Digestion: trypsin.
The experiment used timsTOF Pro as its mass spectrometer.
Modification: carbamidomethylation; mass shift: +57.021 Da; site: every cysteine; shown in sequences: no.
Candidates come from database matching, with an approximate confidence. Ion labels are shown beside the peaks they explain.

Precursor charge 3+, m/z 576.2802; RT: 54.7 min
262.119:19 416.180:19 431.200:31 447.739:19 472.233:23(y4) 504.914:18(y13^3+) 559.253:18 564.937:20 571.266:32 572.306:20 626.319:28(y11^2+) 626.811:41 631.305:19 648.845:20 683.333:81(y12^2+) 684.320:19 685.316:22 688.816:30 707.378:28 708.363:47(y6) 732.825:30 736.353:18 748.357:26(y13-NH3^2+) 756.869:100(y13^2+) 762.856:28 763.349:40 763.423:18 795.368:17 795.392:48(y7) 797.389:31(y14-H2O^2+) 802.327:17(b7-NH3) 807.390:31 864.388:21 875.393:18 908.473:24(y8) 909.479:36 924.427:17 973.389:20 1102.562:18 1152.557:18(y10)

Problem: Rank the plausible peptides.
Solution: DVFNVDEISHVGHMK (99%)